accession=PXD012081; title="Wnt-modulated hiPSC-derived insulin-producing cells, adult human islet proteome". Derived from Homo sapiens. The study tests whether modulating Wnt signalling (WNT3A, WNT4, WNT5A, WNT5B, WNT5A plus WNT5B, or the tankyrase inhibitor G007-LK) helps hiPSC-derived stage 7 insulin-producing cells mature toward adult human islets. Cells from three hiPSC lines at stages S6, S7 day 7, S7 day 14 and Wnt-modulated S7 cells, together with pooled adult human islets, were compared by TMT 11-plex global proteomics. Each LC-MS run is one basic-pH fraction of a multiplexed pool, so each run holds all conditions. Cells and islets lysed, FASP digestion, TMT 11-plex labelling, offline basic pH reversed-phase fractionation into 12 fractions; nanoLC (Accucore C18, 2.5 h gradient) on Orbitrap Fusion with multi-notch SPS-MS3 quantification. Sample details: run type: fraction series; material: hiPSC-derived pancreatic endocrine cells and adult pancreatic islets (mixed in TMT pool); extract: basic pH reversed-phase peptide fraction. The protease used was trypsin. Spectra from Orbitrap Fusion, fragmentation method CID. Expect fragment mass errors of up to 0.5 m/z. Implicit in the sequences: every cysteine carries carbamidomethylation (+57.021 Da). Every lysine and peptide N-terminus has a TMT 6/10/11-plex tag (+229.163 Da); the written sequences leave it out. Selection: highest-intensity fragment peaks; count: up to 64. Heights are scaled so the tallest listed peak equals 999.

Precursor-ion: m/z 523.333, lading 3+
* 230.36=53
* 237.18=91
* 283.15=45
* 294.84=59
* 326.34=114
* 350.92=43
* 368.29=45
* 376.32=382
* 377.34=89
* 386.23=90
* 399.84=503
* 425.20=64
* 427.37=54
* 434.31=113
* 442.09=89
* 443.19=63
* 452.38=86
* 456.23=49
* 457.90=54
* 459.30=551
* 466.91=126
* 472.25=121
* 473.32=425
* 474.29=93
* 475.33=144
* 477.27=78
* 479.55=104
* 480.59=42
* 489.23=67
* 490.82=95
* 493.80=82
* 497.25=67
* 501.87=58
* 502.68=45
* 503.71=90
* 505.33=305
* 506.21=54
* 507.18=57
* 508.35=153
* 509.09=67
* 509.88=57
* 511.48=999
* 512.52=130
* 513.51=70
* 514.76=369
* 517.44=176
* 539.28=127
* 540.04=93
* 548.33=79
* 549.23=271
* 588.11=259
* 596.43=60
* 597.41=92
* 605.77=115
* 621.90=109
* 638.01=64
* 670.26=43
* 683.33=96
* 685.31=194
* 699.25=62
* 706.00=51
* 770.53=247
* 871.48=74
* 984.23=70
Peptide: LIVQSPIDPK
Probability: 0.99
Mods: only the fixed ones; Molecular formula: C67[13C]8H128N14[15N]2O19; Cleavages seen: 4 of 9; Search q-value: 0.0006; Protein: Thioredoxin-like protein 4B (TXNL4B, Q9NX01); Protein's organism: Homo sapiens; Residues whose order the peaks leave open: L1-S5, P6-I7
Fragment annotation:
- 376.32: y1
- 473.32: y2
- 237.18: y2++
- 294.84: y3++
- 399.84: y5++
- 770.53: b5
- 386.23: b5++
- 490.82: b7++
- 539.28: b8-H2O++
- 434.31: b6++ or y6-H2O++
- 588.11: b9-H2O++ or y3
- 683.33: b4 or y4-H2O
- 517.44: prec-H2O+++
- 377.34: y1 isotope
- 474.29: y2 isotope